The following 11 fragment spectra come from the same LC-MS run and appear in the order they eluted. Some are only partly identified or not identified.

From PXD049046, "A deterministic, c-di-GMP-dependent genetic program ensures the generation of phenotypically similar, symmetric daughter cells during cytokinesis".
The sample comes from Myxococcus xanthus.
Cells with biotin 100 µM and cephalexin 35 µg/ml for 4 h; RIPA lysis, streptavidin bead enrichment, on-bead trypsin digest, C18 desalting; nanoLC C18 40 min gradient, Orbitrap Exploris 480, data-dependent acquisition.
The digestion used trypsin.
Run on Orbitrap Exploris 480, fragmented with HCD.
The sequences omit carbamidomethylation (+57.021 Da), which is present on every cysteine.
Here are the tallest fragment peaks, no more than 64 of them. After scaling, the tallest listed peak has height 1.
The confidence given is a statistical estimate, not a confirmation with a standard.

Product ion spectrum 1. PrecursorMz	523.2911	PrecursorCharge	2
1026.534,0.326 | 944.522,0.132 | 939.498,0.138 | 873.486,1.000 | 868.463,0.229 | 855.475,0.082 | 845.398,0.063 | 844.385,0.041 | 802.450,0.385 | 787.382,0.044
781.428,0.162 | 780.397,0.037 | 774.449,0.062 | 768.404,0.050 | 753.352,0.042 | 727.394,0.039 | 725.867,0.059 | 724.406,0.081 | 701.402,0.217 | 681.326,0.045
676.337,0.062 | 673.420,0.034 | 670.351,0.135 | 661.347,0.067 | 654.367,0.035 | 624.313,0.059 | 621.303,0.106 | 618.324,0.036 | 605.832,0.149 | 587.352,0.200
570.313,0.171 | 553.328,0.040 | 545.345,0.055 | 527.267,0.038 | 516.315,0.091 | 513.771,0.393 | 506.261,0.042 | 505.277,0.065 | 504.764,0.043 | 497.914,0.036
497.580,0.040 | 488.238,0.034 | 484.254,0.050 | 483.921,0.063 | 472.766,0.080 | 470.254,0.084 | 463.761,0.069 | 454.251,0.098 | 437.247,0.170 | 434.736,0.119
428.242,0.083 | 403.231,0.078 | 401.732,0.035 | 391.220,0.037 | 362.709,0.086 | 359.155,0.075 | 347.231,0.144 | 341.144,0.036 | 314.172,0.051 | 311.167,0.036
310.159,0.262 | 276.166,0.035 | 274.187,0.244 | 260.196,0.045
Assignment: TAATK[Biotin]SLK (0.90)
Modified residues: biotinylation on K5
Calculated mass: 1044.5638 Da
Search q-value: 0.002
Species: Myxococcus xanthus
Fragment ions: 260.196 = y2, 347.231 = y3, 401.732 = y5^2+, 428.242 = y6-H2O^2+, 437.247 = y6^2+, 463.761 = y7-H2O^2+, 472.766 = y7^2+, 527.267 = int(ATK[Biotin]), 701.402 = y4, 802.450 = y5, 855.475 = y6-H2O, 873.486 = y6, 944.522 = y7

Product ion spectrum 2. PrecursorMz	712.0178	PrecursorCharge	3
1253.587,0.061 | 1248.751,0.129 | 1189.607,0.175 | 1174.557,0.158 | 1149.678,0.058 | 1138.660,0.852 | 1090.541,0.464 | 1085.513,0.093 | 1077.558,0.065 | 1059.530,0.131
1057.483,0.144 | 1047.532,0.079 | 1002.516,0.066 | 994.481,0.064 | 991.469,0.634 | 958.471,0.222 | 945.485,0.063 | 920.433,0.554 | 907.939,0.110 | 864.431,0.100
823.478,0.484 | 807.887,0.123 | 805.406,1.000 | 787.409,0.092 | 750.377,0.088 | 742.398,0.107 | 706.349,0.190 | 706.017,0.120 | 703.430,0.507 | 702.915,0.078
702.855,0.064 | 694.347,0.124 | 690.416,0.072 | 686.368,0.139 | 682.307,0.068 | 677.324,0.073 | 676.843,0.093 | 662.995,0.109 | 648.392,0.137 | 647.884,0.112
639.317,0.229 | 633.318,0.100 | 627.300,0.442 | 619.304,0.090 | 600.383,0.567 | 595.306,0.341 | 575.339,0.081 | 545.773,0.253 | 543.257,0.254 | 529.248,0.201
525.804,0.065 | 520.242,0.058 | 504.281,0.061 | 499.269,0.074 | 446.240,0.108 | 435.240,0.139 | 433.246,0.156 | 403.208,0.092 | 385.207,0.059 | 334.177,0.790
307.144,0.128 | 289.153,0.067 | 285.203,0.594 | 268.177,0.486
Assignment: FATSIDKNTVHGSDSLENAK (0.90)
Modified residues: none
Calculated mass: 2133.0338 Da
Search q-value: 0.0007
Species: Myxococcus xanthus
Cleavage: one end was not made by the enzyme
Fragment ions: 520.242 = y10-H2O^2+, 529.248 = y10^2+, 639.317 = y18^3+, 662.995 = y19^3+, 677.324 = y13-H2O^2+, 706.017 = prec-H2O^3+, 706.349 = prec-NH3^3+, 750.377 = y14^2+, 807.887 = y15^2+, 864.431 = y16^2+, 907.939 = y17^2+, 920.433 = y9, 958.471 = y18^2+, 994.481 = b19^2+, 1057.483 = y10, 1077.558 = b10

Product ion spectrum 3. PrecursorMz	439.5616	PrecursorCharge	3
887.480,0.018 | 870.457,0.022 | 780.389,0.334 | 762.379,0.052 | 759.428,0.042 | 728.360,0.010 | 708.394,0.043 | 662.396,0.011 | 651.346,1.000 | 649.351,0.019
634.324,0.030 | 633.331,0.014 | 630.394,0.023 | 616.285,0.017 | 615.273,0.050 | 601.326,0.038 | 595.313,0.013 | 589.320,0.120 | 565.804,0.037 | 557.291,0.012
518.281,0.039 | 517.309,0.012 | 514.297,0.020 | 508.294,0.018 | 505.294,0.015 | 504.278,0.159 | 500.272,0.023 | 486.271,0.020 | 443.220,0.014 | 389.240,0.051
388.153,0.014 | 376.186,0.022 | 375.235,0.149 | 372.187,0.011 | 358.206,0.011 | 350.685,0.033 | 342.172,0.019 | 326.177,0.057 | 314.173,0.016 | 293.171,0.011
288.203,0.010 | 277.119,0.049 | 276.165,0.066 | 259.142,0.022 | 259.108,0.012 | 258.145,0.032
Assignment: N[Deamidated]ADKQGLAELEK (0.99)
Modified residues: deamidation on N1
Calculated mass: 1315.6620 Da
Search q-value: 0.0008
Fragment ions: 258.145 = y2-H2O, 389.240 = y3, 500.272 = y4-H2O, 508.294 = y9^2+, 518.281 = y4, 557.291 = y10-NH3^2+, 565.804 = y10^2+, 589.320 = y5, 601.326 = y11^2+, 615.273 = b6, 728.360 = b7, 759.428 = y7, 870.457 = y8-NH3, 887.480 = y8

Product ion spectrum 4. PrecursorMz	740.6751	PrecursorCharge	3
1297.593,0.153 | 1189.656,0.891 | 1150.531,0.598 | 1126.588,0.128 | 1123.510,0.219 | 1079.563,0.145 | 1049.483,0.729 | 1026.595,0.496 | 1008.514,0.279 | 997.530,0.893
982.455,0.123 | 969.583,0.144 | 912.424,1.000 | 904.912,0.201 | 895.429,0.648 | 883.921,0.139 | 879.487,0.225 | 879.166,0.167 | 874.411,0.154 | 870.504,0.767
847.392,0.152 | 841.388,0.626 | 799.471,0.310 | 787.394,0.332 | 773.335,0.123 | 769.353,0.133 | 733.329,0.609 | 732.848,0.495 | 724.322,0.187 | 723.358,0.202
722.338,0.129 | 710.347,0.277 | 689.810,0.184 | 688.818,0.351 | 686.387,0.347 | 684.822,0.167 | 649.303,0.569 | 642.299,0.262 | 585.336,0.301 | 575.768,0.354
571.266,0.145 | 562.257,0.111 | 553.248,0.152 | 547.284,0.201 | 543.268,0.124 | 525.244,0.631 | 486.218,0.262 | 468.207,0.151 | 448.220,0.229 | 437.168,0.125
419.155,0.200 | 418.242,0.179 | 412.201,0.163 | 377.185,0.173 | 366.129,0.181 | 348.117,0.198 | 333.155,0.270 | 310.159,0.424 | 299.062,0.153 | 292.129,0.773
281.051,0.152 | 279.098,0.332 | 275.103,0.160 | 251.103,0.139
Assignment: GK[Biotin]DGVGAIM[Oxidation]DNMDLEREK (0.25); else GK[Biotin]DGVGAIMDNM[Oxidation]DLEREK (0.15)
Fragment ions for the first candidate: 333.155 = b5-H2O^2+, 412.201 = b2, 722.338 = b6-H2O, 769.353 = y13^2+, 847.392 = y15^2+, 904.912 = y16^2+

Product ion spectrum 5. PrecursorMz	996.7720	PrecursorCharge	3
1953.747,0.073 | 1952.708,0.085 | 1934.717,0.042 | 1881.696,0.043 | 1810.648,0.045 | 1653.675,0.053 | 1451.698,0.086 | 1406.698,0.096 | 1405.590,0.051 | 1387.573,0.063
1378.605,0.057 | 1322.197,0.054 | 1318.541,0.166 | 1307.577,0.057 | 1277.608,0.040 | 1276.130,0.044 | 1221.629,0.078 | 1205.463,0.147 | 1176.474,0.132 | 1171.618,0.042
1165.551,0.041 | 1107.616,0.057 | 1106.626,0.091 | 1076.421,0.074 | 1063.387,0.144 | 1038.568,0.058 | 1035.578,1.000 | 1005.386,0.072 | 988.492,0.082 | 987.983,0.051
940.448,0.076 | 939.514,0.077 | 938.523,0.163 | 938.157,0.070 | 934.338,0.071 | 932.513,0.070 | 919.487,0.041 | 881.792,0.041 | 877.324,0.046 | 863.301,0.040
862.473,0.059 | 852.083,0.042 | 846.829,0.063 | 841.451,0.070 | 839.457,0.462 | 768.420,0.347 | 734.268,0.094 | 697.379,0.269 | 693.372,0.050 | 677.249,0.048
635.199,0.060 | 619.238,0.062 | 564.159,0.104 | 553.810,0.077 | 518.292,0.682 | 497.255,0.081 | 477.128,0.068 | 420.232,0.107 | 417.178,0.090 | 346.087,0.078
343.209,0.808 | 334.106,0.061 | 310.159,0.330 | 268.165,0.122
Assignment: AAPGFDSDDEAELSMDDDAPVAAK[Biotin]PAR via the M+1 peak (0.90)
Modified residues: biotinylation on K24
Calculated mass: 2986.2961 Da
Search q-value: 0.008
Fragment ions: 268.165 = int(APV), 334.106 = int(SMD), 343.209 = y3, 346.087 = int(DDD), 417.178 = int(PGFD), 420.232 = y6^2+, 477.128 = int(MDDD), 497.255 = int(AAK[Biotin]), 518.292 = y8^2+, 553.810 = y9^2+, 619.238 = int(PGFDSD), 693.372 = int(PVAAK[Biotin]), 697.379 = y4, 768.420 = y5, 839.457 = y6, 938.523 = y7, 1005.386 = b10, 1035.578 = y8, 1076.421 = b11, 1106.626 = y9, 1205.463 = b12, 1221.629 = y10, 1318.541 = b13, 1387.573 = b14-H2O, 1405.590 = b14, 1451.698 = y12, 1881.696 = b18, 1934.717 = b19-H2O, 1952.708 = b19

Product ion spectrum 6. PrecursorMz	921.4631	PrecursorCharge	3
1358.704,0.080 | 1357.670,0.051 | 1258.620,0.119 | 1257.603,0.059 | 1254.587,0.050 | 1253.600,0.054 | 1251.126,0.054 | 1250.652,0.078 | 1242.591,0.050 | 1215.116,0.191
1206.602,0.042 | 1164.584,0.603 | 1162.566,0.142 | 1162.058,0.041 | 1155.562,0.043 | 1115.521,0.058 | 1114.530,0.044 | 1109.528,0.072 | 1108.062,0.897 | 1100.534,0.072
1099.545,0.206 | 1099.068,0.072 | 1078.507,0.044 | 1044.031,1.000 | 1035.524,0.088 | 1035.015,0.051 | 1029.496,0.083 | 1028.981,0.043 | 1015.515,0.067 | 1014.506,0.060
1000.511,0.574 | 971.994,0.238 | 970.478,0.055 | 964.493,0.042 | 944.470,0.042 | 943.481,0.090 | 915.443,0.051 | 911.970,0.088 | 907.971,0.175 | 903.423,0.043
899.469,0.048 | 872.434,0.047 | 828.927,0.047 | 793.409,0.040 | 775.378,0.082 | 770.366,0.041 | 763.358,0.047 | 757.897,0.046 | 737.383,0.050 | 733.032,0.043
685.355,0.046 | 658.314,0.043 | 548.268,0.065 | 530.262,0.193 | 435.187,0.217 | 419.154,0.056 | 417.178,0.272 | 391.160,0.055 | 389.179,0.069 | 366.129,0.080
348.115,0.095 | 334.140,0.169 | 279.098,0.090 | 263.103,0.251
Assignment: DFATLQSGGAGTAARPEFLGTGK[Biotin]GAR (0.80)
Fragment ions: 263.103 = b2, 334.140 = b3, 417.178 = b4-H2O, 435.187 = b4, 530.262 = b5-H2O, 548.268 = b5, 658.314 = b6-H2O, 757.897 = y12^2+, 763.358 = b7, 793.409 = y13^2+, 828.927 = y14^2+, 872.434 = y7, 899.469 = y16-NH3^2+, 907.971 = y16^2+, 915.443 = prec-H2O^3+, 943.481 = y17^2+, 971.994 = y18^2+, 1000.511 = y19^2+, 1035.015 = y20-H2O^2+, 1035.524 = y20-NH3^2+, 1044.031 = y20^2+, 1099.068 = y21-H2O^2+, 1099.545 = y21-NH3^2+, 1108.062 = y21^2+, 1164.584 = y22^2+, 1206.602 = y23-NH3^2+, 1215.116 = y23^2+, 1250.652 = y24^2+, 1358.704 = y11

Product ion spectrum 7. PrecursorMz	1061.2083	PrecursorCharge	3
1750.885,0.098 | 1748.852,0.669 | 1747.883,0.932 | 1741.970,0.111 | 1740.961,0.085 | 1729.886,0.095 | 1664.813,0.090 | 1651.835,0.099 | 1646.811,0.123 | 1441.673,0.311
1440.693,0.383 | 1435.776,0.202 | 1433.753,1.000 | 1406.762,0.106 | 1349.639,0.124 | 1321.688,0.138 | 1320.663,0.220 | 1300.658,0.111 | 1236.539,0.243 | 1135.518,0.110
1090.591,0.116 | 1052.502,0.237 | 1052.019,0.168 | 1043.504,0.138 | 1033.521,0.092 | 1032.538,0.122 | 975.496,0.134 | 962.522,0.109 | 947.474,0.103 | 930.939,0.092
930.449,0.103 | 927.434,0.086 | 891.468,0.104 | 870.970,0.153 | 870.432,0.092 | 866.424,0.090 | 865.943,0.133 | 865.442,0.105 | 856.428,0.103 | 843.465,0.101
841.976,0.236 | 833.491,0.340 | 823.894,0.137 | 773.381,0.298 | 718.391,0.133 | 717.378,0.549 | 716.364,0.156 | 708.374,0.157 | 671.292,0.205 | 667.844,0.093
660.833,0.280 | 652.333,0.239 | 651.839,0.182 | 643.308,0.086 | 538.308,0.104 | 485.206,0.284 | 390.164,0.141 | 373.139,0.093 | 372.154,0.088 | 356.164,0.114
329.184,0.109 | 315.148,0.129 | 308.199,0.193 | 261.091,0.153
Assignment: VNRPAPQQAQTELPPLPESK[Biotin]GPGNTGTGL via the M+1 peak (0.40)
Fragment ions: 308.199 = int(LPP), 329.184 = y4-H2O, 538.308 = b5, 651.839 = b12-H2O^2+, 652.333 = b12-NH3^2+, 660.833 = b12^2+, 708.374 = b13-H2O^2+, 716.364 = y8, 717.378 = b13^2+, 773.381 = y9, 865.442 = y16-H2O^2+, 865.943 = y16-H2O^2+ 13C, 870.970 = b16^2+, 891.468 = b8, 962.522 = b9, 975.496 = b18-NH3^2+, 1090.591 = b10, 1320.663 = b12, 1433.753 = b13, 1440.693 = y13, 1729.886 = y16-H2O, 1740.961 = b16, 1741.970 = b16 13C, 1747.883 = y16

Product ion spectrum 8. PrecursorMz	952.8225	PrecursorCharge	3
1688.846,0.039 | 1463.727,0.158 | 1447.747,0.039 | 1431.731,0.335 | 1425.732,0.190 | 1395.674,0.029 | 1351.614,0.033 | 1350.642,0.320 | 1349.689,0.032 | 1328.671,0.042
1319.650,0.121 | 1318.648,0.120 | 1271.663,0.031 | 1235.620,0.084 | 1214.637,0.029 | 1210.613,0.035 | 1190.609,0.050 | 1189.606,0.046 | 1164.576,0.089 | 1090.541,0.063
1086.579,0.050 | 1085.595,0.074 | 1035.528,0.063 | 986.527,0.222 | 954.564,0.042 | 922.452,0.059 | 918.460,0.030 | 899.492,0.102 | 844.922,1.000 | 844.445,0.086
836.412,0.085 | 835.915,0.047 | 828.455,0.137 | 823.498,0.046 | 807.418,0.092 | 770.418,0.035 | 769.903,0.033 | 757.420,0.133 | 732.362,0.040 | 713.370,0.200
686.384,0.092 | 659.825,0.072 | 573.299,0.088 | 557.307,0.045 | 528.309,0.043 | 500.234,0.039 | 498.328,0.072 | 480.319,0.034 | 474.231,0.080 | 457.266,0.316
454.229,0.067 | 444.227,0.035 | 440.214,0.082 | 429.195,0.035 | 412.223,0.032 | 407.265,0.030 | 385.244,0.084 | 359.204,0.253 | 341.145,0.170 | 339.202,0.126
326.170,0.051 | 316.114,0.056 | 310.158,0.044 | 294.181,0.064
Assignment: ADELAVK[Biotin]HVELPGGEVSAAALVDPSR (0.90)
Modified residues: biotinylation on K7
Calculated mass: 2855.4487 Da
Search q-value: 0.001
Species: Myxococcus xanthus
Fragment ions: 316.114 = b3, 341.145 = int(PGGE), 359.204 = y3, 429.195 = b4, 440.214 = int(PGGEV), 474.231 = y4, 500.234 = b5, 573.299 = y5, 659.825 = b10^2+, 686.384 = y6, 713.370 = y15^2+, 757.420 = y7, 769.903 = y16^2+, 828.455 = y8, 899.492 = y9, 986.527 = y10, 1085.595 = y11, 1090.541 = b8, 1189.606 = b9, 1190.609 = b9 13C, 1214.637 = y12, 1271.663 = y13, 1318.648 = b10, 1319.650 = b10 13C, 1328.671 = y14, 1425.732 = y15, 1431.731 = b11

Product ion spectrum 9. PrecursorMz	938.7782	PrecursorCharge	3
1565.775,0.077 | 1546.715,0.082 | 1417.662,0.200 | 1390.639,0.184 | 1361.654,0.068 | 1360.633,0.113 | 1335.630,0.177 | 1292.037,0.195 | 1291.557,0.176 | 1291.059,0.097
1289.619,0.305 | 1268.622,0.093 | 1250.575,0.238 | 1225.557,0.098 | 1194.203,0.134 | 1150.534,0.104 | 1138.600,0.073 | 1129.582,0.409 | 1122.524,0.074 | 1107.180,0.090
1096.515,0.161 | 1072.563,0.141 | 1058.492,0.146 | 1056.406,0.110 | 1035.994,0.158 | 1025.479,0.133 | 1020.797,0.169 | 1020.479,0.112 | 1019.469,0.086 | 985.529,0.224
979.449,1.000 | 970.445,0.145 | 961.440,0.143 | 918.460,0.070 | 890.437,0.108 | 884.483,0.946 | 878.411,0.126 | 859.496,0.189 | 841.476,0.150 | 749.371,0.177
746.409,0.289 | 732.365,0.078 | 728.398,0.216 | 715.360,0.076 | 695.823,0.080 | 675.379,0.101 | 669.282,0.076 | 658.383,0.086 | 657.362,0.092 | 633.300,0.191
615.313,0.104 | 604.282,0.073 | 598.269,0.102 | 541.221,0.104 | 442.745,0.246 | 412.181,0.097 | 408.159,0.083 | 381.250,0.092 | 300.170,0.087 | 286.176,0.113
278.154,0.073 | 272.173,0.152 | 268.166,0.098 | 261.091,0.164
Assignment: KSPFETVEQWQDLEAFEGNAQGFR via the M+1 peak (0.90)
Modified residues: none
Calculated mass: 2812.3093 Da
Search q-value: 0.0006
Species: Myxococcus xanthus
Fragment ions: 604.282 = y11-H2O^2+, 749.371 = y7, 878.411 = y8, 918.460 = b8, 1025.479 = y9, 1096.515 = y10, 1225.557 = y11

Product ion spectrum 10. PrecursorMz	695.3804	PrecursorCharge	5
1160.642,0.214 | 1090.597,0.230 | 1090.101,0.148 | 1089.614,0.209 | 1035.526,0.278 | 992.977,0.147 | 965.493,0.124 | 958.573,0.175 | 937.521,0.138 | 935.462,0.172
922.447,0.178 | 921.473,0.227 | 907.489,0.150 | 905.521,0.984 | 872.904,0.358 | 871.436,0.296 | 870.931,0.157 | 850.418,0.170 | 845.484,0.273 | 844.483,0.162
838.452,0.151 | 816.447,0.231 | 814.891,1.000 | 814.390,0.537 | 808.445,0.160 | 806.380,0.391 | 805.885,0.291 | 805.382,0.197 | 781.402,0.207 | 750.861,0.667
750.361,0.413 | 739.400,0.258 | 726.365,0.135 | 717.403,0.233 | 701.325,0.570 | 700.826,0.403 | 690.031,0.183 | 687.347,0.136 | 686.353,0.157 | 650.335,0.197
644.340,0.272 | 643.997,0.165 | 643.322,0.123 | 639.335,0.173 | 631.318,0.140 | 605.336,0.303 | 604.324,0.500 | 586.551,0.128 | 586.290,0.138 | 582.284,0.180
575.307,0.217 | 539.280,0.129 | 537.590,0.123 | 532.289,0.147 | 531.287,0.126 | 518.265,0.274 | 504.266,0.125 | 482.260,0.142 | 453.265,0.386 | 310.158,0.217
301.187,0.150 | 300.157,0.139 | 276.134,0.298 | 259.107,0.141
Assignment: none found

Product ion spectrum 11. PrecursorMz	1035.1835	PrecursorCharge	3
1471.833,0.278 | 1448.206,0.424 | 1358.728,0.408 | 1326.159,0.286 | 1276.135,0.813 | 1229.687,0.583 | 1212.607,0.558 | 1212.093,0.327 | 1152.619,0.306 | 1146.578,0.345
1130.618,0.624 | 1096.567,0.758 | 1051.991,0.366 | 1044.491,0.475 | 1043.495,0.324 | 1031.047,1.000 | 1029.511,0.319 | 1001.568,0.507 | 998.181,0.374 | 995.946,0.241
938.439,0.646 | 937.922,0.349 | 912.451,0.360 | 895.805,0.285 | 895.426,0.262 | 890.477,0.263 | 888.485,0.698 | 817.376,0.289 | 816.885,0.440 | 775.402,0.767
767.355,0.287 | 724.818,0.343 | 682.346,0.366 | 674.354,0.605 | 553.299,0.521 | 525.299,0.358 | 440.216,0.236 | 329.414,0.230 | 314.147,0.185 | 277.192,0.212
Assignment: LPENVEMVMPGDNIAIEVELITPVAMEK and a sodium ion in place of a proton (+21.982 Da), position not fixed by the fragments (0.40)
Fragment ions: 440.216 = int(PENV), 553.299 = b5, 674.354 = y6, 682.346 = b6, 775.402 = y7, 888.485 = y8, 895.426 = b8-NH3, 912.451 = b8, 1001.568 = y9, 1029.511 = prec-NH3^3+, 1031.047 = y19^2+, 1043.495 = b9, 1096.567 = y20^2+, 1130.618 = y10, 1229.687 = y11, 1276.135 = y23^2+, 1358.728 = y12, 1471.833 = y13